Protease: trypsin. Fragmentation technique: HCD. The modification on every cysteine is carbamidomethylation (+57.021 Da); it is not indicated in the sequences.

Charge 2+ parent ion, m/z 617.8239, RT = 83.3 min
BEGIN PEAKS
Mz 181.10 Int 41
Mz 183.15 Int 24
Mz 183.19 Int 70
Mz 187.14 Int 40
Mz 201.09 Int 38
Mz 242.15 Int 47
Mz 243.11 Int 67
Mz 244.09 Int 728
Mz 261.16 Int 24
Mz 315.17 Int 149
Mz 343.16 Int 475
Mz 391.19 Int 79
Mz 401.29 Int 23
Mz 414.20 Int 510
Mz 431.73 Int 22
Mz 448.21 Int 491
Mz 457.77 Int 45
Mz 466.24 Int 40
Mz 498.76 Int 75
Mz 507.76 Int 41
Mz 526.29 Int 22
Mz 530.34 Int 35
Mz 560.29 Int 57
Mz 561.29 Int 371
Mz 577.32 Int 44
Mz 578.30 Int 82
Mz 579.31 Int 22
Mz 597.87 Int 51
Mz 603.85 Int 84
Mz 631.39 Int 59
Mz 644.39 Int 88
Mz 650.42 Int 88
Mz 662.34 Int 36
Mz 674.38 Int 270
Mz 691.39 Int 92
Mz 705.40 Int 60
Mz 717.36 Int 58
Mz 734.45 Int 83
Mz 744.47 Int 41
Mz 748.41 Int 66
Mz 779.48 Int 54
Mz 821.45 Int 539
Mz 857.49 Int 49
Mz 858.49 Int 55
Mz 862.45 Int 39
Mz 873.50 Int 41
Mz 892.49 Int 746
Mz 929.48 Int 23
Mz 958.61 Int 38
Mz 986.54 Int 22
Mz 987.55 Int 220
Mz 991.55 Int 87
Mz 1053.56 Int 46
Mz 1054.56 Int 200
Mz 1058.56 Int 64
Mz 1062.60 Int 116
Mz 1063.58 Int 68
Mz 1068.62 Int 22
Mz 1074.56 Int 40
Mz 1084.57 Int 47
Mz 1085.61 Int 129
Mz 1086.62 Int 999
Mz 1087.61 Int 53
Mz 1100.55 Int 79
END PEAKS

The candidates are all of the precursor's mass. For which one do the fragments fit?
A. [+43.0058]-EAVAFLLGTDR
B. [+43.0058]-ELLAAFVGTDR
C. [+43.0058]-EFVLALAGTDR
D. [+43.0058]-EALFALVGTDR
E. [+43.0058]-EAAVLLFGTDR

Choice A, [+43.0058]-EAVAFLLGTDR. How many b and y ions match? 11 for A, 3 for B, 3 for C, 5 for D and 7 for E.

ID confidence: 0.99
Assigned peaks:
- internal AVA, 242.15
- b2, 244.09
- internal FL, 261.16
- a3, 315.17
- b3, 343.16
- y3, 391.19
- b4, 414.20
- y4, 448.21
- y5, 561.29
- y6, 674.38
- y7, 821.45
- y8, 892.49
- y9, 991.55
- y10, 1062.60